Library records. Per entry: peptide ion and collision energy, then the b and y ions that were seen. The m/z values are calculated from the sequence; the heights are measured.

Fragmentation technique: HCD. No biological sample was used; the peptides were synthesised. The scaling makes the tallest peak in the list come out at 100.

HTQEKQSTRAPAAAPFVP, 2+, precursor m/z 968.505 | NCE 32
116.071 / 8.1 y1
215.139 / 6.8 y2
239.114 / 27.7 b2
459.260 / 8.9 y4
496.215 / 8.6 b4
624.310 / 10.9 b5
703.860 / 8.0 b13(2+)
739.379 / 45.1 b14(2+)
787.905 / 21.9 b15(2+)
861.440 / 77.9 b16(2+)
910.974 / 100.0 b17(2+)
1477.751 / 25.6 b14

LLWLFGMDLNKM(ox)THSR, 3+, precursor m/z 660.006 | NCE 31
175.119 / 25.7 y1
227.175 / 34.4 b2
262.151 / 7.5 y2
399.210 / 8.3 y3
413.255 / 26.0 b3
500.258 / 11.4 y4
501.761 / 4.8 y8(2+)
526.339 / 9.8 b4
559.275 / 13.0 y9(2+)
624.795 / 6.0 y10(2+)
647.293 / 11.4 y5
653.306 / 46.4 y11(2+)
673.407 / 5.9 b5
726.840 / 100.0 y12(2+)
775.388 / 10.5 y6
783.382 / 59.3 y13(2+)
790.404 / 3.2 b13(2+)
876.421 / 54.9 y14(2+)
889.431 / 13.8 y7
932.964 / 6.9 y15(2+)
1002.515 / 8.8 y8
1117.542 / 6.3 y9
1305.604 / 6.4 y11
1452.672 / 5.8 y12

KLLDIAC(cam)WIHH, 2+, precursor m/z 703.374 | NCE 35
156.077 / 100.0 y1
242.186 / 9.5 b2
293.136 / 30.7 y2
355.270 / 9.1 b3
406.220 / 8.0 y3
468.729 / 0.9 y7(2+)
470.297 / 9.9 b4
582.785 / 1.4 y9(2+)
583.381 / 5.2 b5
592.299 / 5.9 y4
625.839 / 1.6 b10(2+)
639.327 / 0.5 y10(2+)
654.419 / 3.1 b6
752.330 / 7.8 y5
814.449 / 3.4 b7
823.367 / 13.8 y6
936.451 / 8.4 y7
1000.528 / 5.6 b8
1051.478 / 11.0 y8
1113.613 / 6.8 b9
1164.562 / 13.3 y9
1250.671 / 4.1 b10
1277.646 / 3.5 y10

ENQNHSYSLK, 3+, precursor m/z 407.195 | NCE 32
147.113 / 100.0 y1
174.118 / 3.9 y3(2+)
244.093 / 5.3 b2
260.197 / 29.5 y2
347.229 / 54.0 y3
367.695 / 23.4 y6(2+)
424.717 / 13.4 y7(2+)
510.292 / 17.1 y4
545.767 / 4.7 y9(2+)
597.324 / 37.1 y5
734.383 / 7.9 y6
848.426 / 4.0 y7

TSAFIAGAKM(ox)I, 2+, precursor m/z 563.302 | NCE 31
132.102 / 11.9 y1
189.087 / 23.9 b2
260.124 / 46.2 b3
279.137 / 22.5 y2
407.193 / 19.2 b4
407.232 / 24.2 y3
424.237 / 7.9 b9(2+)
478.269 / 8.2 y4
520.277 / 5.4 b5
535.291 / 42.9 y5
606.328 / 100.0 y6
719.412 / 49.3 y7
847.467 / 6.9 b9
866.480 / 63.3 y8
937.518 / 11.8 y9
1024.550 / 3.3 y10

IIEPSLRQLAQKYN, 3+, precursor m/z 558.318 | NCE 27
133.061 / 2.9 y1
227.175 / 34.5 b2
296.124 / 1.7 y2
356.218 / 8.0 b3
424.219 / 3.9 y3
510.783 / 1.1 y8(2+)
540.303 / 0.4 b5
552.278 / 2.4 y4
567.325 / 1.4 y9(2+)
610.841 / 2.6 y10(2+)
623.315 / 3.3 y5
659.367 / 93.4 y11(2+)
723.889 / 100.0 y12(2+)
736.399 / 0.4 y6
780.431 / 25.1 y13(2+)
937.547 / 0.4 b8
1317.727 / 0.4 y11

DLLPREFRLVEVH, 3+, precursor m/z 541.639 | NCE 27
156.077 / 66.3 y1
229.118 / 8.4 b2
255.145 / 35.1 y2
342.202 / 1.6 b3
450.259 / 64.5 y7(2+)
570.830 / 1.5 b9(2+)
596.340 / 1.6 y5
620.364 / 2.0 b10(2+)
641.357 / 7.2 y10(2+)
684.885 / 100.0 b11(2+)
697.899 / 6.8 y11(2+)
724.399 / 29.5 b6
734.420 / 93.2 b12(2+)